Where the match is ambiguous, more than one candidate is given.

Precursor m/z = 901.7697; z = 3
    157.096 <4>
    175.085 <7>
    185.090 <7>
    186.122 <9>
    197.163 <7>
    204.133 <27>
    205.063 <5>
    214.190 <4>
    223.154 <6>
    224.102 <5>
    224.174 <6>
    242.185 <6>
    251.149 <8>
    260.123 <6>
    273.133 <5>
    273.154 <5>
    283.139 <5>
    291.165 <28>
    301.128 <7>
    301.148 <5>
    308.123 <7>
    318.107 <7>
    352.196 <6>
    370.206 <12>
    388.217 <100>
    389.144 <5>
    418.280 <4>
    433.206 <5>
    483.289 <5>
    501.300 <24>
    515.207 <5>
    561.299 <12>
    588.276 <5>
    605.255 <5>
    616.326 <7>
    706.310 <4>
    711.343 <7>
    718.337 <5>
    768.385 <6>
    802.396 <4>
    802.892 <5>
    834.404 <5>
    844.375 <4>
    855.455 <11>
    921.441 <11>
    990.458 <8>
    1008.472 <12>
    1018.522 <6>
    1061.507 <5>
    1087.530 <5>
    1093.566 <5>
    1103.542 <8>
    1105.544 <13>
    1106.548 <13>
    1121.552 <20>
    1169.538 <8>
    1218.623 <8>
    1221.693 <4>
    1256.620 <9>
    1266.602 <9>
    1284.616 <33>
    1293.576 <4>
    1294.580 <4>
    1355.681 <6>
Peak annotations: 388.217 [y4] | 1284.616 [b11] | 291.165 [y3] | 204.133 [y2] | 501.300 [y5] | 1121.552 [b10] | 1106.548 [y11-CH4SO isotope] | 1105.544 [y11-CH4SO] | 370.206 [y4-H2O] | 561.299 [b5] | 1008.472 [b9] | 921.441 [b8] | 855.455 [y9-CH4SO] | 1256.620 [a11] | 186.122 [y2-H2O] | 1266.602 [b11-H2O] | 990.458 [b9-H2O] | 1103.542 [b10-H2O] | 1218.623 [y12-CH4SO] | 251.149 [int HL] | 1169.538 [y11] | 616.326 [y6] | 711.343 [b12++] | 185.090 [int PS] | 308.123 [int SYG] | 301.128 [int YH] | 318.107 [int DW[Oxidation]] | 1355.681 [y13-CH4SO] | 242.185 [b2] | 224.174 [b2-H2O] | 223.154 [int HL-CO] | 1093.566 [a10] | 273.154 [y3-H2O] | 834.404 [b7] | 273.133 [int YH-CO] | 483.289 [y5-H2O] | 433.206 [int LGFD] | 205.063 [int GM[Oxidation]] | 802.892 [b14-NH3++] | 389.144 [int DW[Oxidation]A] | 157.096 [int PS-CO] | 214.190 [a2] | 802.396 [b14-H2O++]
First choice: KLGFDW[Oxidation]ASSLYHLSYGM[Oxidation]VDLPSGK (likely, 70%)

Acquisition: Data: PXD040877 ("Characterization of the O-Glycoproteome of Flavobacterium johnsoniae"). Organism: Flavobacterium johnsoniae UW101. Recorded for this sample: strain: UW101; material: soluble fraction; extract: SDS-PAGE gel bands, trypsin digest. Peptides were generated by digestion with trypsin. Acquisition was done on Orbitrap Fusion Lumos.